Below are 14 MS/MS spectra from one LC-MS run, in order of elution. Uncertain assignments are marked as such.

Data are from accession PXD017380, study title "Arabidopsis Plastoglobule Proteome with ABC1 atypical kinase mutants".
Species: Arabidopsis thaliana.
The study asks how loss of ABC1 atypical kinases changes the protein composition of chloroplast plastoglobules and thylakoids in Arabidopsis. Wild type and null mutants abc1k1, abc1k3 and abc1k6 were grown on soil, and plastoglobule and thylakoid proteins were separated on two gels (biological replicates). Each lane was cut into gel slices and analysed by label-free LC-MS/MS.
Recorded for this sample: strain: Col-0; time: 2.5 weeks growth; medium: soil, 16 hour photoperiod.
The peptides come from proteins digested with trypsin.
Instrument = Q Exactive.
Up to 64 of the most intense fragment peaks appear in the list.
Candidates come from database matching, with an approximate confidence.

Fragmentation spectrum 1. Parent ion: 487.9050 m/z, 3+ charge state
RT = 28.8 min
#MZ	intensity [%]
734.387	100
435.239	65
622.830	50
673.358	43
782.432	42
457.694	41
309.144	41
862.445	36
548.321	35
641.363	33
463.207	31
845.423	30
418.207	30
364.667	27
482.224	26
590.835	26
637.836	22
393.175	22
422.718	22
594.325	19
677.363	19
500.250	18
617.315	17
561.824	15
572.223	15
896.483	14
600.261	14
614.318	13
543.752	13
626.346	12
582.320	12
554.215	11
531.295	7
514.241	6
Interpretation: M[Oxidation]VFS[Dehydrated]HQGEIPYR (fair, 80%)
Explained peaks: y6 at 734.387, y3 at 435.239, b8 2+ at 457.694, y7 at 862.445, y4 at 548.321, b4 at 463.207, y7-NH3 at 845.423, y3-NH3 at 418.207, b6 2+ at 364.667, parent-NH3 3+ at 482.224, b7 2+ at 393.175, y7-H2O 2+ at 422.718, y5 at 677.363, y8 2+ at 500.250, b5 at 600.261, y4-NH3 at 531.295, b9 2+ at 514.241

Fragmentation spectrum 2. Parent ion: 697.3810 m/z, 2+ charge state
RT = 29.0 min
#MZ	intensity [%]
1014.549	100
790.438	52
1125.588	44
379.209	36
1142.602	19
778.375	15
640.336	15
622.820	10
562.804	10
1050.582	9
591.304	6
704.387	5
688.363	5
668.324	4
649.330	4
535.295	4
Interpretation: IHQPNVLEDSIK with an M+1 precursor (good, 90%)
Explained peaks: y9 at 1014.549, y10-NH3 at 1125.588, b3 at 379.209, y10 at 1142.602, y11 2+ at 640.336, y10-H2O 2+ at 562.804, y5 at 591.304, y6 at 704.387, parent-NH3 2+ at 688.363, PNVLED internal at 668.324

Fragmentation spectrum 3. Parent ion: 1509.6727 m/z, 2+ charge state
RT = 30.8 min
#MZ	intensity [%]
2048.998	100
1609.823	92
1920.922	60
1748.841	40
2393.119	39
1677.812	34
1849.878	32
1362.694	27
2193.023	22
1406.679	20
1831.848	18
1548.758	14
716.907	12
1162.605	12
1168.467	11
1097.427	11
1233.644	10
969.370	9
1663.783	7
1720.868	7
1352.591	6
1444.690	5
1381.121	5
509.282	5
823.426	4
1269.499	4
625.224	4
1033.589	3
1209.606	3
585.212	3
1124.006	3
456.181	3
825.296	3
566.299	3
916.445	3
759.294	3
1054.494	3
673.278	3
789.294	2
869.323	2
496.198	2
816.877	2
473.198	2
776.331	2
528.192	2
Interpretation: VSAGPGPEKPLEAEGEEATAQGSAEEESSSS with an M+1 precursor (good, 90%)
Explained peaks: b21 at 2048.998, b20 at 1920.922, b18 at 1748.841, b25 at 2393.119, b17 at 1677.812, b19 at 1849.878, b14 at 1362.694, b23 at 2193.023, b19-H2O at 1831.848, b16 at 1548.758, b12 at 1162.605, y12 at 1168.467, y11 at 1097.427, b13 at 1233.644, y10 at 969.370, b9 at 823.426, y13 at 1269.499, y6 at 625.224, b24-NH3 2+ at 1124.006, y8 at 825.296, b7 at 566.299, b19-H2O 2+ at 916.445, y5 at 496.198

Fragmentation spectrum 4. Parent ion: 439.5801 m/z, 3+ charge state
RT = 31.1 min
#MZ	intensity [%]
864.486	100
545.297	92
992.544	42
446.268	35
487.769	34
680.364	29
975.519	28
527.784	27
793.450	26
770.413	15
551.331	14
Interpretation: NIPQAIEEFKK (firm, 99%)
Explained peaks: y7 at 864.486, y8 at 992.544, y8-H2O 2+ at 487.769, y5 at 680.364, y8-NH3 at 975.519, y6 at 793.450

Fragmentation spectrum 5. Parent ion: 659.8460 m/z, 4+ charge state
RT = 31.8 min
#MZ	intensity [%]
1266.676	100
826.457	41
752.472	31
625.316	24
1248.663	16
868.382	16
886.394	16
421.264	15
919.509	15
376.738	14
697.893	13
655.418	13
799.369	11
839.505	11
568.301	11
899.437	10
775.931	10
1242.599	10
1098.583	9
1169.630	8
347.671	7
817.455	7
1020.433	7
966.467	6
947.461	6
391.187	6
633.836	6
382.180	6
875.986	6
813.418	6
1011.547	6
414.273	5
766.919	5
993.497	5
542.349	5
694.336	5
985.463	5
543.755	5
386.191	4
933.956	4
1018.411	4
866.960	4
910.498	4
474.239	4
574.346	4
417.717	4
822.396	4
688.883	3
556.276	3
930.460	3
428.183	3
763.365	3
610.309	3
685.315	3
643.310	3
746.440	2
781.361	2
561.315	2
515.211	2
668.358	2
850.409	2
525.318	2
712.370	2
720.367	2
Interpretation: HGLIM[Oxidation]GC[Propionamide]SVTGVKPASGDSPLQLGPK (fair, 75%)
Explained peaks: y13 at 1266.676, y17 2+ at 826.457, y7 at 752.472, b6 at 625.316, y13-H2O at 1248.663, b8-H2O at 868.382, b8 at 886.394, b4 at 421.264, y19 2+ at 919.509, y7 2+ at 376.738, y14 2+ at 697.893, y6 at 655.418, b7 at 799.369, y8 at 839.505, b5 at 568.301, b18 2+ at 899.437, y16 2+ at 775.931, b12 at 1242.599, y11 at 1098.583, y12 at 1169.630, y17-H2O 2+ at 817.455, y13 2+ at 633.836, y18 2+ at 875.986, b16 2+ at 813.418, y10 at 1011.547, y4 at 414.273, y16-H2O 2+ at 766.919, b9 at 985.463, b10 2+ at 543.755, b19-H2O 2+ at 933.956, y19-H2O 2+ at 910.498, b8-CH4SO at 822.396, y14-H2O 2+ at 688.883, b7-H2O at 781.361, b6-CH4SO at 561.315, PASGDS internal at 515.211

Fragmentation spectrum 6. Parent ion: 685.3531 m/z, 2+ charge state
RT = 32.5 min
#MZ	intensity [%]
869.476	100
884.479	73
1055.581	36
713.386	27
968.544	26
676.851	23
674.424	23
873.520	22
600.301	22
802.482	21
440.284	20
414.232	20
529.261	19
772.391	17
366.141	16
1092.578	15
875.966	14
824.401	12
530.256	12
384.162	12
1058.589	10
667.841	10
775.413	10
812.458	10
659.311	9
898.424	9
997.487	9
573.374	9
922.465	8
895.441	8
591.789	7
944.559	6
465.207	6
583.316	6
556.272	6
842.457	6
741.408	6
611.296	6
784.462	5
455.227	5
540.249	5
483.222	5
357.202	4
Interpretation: EGQSVGVIADGID[Dehydrated]K (fair, 80%); EGQSVGVIAD[Dehydrated]GIDK (speculative, 5%)
Explained peaks (best match): y9 at 869.476, y11 at 1055.581, y7 at 713.386, y10 at 968.544, parent-NH3 2+ at 676.851, y6 at 600.301, y4 at 414.232, y5 at 529.261, b9-NH3 at 824.401, y8 at 812.458, y12-H2O 2+ at 583.316, b6-H2O at 540.249, b5-H2O at 483.222, y7 2+ at 357.202

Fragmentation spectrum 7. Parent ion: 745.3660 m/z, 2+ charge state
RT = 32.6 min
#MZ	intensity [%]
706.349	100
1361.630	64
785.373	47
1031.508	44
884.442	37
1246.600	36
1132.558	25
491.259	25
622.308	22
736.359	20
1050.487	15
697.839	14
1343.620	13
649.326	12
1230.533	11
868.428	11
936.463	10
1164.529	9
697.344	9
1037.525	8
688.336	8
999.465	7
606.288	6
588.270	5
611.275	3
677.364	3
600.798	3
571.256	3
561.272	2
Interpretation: KDNTFVYMC[Propionamide]GLK (fair, 75%)
Explained peaks: y11 at 1361.630, y6 at 785.373, y8 at 1031.508, y7 at 884.442, y10 at 1246.600, y9 at 1132.558, y5 at 622.308, parent-H2O 2+ at 736.359, b11 at 1343.620, b10 at 1230.533, b7 at 868.428, b6-NH3 at 688.336, b8 at 999.465, b5 at 606.288

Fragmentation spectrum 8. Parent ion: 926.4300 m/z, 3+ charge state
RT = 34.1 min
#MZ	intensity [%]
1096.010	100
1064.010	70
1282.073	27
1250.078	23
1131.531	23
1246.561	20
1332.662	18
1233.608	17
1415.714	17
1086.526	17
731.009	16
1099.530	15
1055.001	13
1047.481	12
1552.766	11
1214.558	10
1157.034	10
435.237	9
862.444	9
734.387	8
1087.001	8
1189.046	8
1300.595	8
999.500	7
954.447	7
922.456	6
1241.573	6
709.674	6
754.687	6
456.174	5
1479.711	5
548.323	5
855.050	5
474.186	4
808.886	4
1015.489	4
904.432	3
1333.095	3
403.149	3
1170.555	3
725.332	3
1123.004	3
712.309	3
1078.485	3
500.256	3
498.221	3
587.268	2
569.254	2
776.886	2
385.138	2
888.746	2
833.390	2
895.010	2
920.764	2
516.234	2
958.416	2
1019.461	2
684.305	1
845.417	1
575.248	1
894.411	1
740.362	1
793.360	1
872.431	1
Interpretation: ITADDAPGETW[Trp->Kynurenin]HM[Oxidation]VFSHQGEIPYR (good, 85%)
Explained peaks: y18 2+ at 1096.010, y18-CH4SO 2+ at 1064.010, y22 2+ at 1282.073, y22-CH4SO 2+ at 1250.078, y19 2+ at 1131.531, y21 2+ at 1246.561, y11 at 1332.662, y10 at 1233.608, y12-CH4SO at 1415.714, y9 at 1086.526, y19-CH4SO 2+ at 1099.530, y17 2+ at 1047.481, y13-CH4SO at 1552.766, y21-CH4SO 2+ at 1214.558, y20-CH4SO 2+ at 1157.034, y3 at 435.237, y7 at 862.444, y6 at 734.387, y18-H2O 2+ at 1087.001, y20 2+ at 1189.046, y8 at 999.500, y15 2+ at 954.447, y15-CH4SO 2+ at 922.456, y12 at 1479.711, y4 at 548.323, y22 3+ at 855.050, y13 2+ at 808.886, y17-CH4SO 2+ at 1015.489, TADD internal at 403.149, y19-NH3 2+ at 1123.004, PGETW[Trp->Kynurenin]H internal at 712.309, y8 2+ at 500.256, b5-H2O at 498.221, b6 at 587.268, b6-H2O at 569.254, y13-CH4SO 2+ at 776.886, parent-NH3 3+ at 920.764, b5 at 516.234, b17 2+ at 958.416, y7-NH3 at 845.417, PGETW[Trp->Kynurenin] internal at 575.248, y12 2+ at 740.362

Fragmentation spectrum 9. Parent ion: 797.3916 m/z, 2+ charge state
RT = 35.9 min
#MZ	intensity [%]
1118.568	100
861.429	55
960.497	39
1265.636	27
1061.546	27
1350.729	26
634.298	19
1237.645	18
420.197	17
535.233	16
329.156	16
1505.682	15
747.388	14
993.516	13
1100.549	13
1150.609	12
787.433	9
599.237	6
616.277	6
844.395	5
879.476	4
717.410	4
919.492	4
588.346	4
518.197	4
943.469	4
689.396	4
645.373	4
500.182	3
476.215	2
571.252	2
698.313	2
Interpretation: VDNFGTVNLVDAC[Carbamidomethyl]R[Methyl] (tentative, 55%); VDNFGTVNLVD[Methyl]AC[Carbamidomethyl]R (speculative, 35%)
Explained peaks (best match): y10 at 1118.568, y7 at 861.429, y11 at 1265.636, y9 at 1061.546, y5 at 634.298, y4 at 535.233, y6 at 747.388, y10-H2O at 1100.549, b6-H2O at 616.277, y7-NH3 at 844.395, b4 at 476.215

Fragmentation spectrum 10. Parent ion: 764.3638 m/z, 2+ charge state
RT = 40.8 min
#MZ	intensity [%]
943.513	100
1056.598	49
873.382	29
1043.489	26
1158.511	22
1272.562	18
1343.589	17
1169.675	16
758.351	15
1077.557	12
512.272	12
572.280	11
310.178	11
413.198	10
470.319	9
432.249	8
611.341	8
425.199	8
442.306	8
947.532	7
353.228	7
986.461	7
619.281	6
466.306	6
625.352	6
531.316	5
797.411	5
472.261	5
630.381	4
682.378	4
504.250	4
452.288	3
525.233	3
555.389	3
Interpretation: LAANDGIDWFDYK (firm, 99%)
Explained peaks: y6 at 873.382, y8 at 1043.489, y9 at 1158.511, y10 at 1272.562, y11 at 1343.589, y5 at 758.351, y4 at 572.280, y2 at 310.178, y3 at 425.199, y7 at 986.461, b6-NH3 at 525.233

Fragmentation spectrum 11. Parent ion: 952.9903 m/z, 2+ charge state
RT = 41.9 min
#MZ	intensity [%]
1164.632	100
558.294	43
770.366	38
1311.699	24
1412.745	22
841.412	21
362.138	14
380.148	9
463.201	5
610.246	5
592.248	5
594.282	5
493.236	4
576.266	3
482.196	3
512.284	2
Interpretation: YSEITFPILAPDPAT[Formyl]NK (speculative, 35%)
Explained peaks: y11 at 1164.632, y5 at 558.294, y7 at 770.366, y12 at 1311.699, y13 at 1412.745, y8 at 841.412, b3-H2O at 362.138, b3 at 380.148, b5 at 594.282, b4 at 493.236, b5-H2O at 576.266

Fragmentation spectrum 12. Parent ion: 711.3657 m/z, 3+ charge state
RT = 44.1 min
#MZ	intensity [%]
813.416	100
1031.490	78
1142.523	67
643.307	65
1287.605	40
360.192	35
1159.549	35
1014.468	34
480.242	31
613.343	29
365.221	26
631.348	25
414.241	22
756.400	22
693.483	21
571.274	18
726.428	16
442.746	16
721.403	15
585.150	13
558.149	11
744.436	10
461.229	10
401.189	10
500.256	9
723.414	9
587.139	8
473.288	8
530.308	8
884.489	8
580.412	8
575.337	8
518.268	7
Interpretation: IVM[Oxidation]IGTLTGAQW[Dioxidation]GLYDAFK (good, 90%)
Explained peaks: y7 at 813.416, y8 at 1031.490, y9-NH3 at 1142.523, y5 at 643.307, y11 at 1287.605, b3 at 360.192, y9 at 1159.549, y8-NH3 at 1014.468, y4 at 480.242, b6-H2O at 613.343, y3 at 365.221, b6 at 631.348, y6 at 756.400, y9-H2O 2+ at 571.274, b7-H2O at 726.428, b7 at 744.436, b4 at 473.288, b5 at 530.308, b9-H2O at 884.489

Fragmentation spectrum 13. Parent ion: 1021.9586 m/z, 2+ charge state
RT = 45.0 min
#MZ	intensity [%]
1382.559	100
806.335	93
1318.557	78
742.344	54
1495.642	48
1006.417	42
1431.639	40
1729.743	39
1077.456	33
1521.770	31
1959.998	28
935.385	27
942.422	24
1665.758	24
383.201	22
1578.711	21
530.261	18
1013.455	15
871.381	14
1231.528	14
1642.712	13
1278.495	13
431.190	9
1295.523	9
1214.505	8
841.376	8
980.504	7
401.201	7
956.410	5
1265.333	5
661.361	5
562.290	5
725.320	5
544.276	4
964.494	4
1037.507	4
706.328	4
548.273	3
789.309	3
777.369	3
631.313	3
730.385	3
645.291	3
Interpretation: DVVSFLSW[Dioxidation]AAEPEM[Oxidation]EER (good, 85%); DVVSFLSW[Dioxidation]AAEP[Oxidation]EMEER (speculative, 5%)
Explained peaks (best match): y11 at 1382.559, y6 at 806.335, y11-CH4SO at 1318.557, y6-CH4SO at 742.344, y12 at 1495.642, y8 at 1006.417, y12-CH4SO at 1431.639, y14 at 1729.743, y9 at 1077.456, y7 at 935.385, y8-CH4SO at 942.422, y13-CH4SO at 1578.711, b5-H2O at 530.261, y9-CH4SO at 1013.455, y7-CH4SO at 871.381, y10-CH4SO at 1231.528, y13 at 1642.712, y10-NH3 at 1278.495, y10 at 1295.523, b4 at 401.201, b6 at 661.361, b5 at 548.273, y6-NH3 at 789.309, b7-H2O at 730.385

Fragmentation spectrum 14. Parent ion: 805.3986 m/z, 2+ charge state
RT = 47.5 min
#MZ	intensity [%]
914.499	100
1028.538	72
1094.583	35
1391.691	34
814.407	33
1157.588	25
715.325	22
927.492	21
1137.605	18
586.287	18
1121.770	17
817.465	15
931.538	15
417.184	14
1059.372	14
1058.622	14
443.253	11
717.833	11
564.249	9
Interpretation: FASFETIVEM[Dioxidation]IYK (good, 85%)
Explained peaks: y8 at 1028.538, y11 at 1391.691, y6 at 814.407, y9 at 1157.588, y5 at 715.325, y7 at 927.492, y4 at 586.287, ETIV internal at 443.253, b5-H2O at 564.249